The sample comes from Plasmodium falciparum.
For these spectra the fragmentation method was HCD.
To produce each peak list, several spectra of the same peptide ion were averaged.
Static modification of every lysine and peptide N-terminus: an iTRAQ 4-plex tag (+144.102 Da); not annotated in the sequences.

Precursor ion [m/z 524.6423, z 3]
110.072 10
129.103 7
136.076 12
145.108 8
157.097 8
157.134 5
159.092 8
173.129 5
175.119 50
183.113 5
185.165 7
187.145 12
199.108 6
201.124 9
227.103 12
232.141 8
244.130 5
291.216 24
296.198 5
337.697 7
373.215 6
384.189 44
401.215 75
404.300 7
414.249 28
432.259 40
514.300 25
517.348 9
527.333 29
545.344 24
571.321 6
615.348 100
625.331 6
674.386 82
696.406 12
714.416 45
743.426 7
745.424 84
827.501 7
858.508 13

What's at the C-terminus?
R = arginine.

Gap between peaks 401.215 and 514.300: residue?
Spacing 113.085 -> leucine or isoleucine (L/I), residue mass 113.084.

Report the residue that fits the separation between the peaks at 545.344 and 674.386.
A gap of 129.042 fits glutamate (E), residue mass 129.043.

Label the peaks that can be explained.
| m/z | ion |
|---|---|
| 175.119 | y1 +R |
| 401.215 | y3 +PE |
| 514.300 | y4 +I |
| 615.348 | y5 +T |
| 714.416 | y6 +V |
| 827.501 | y7 +L |
| 232.141 | b1 +S |
| 432.259 | b3 +LS |
| 545.344 | b4 +I |
| 674.386 | b5 +E |
| 745.424 | b6 +A |
| 858.508 | b7 +L |
| 384.189 | y3-NH3 |
| 696.406 | y6-H2O |
| 527.333 | b4-H2O |
| 517.348 | a4 |
| 173.129 | internal-LS-CO |
| 183.113 | internal-LS-H2O |
| 199.108 | internal-PE-CO |
| 201.124 | internal-LS |
| 227.103 | internal-PE |
| 145.108 | intact tag |

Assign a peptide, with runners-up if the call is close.
SLSIEALVTIPER
Match confidence: 0.99
Runners-up: none close

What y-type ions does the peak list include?
y1, y3, y4, y5, y6 and y7.

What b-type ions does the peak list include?
b1, b3, b4, b5, b6 and b7.

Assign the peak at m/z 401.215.
Peak at m/z 401.215, assigned y3: the last 3 residues (PER), charge 1+.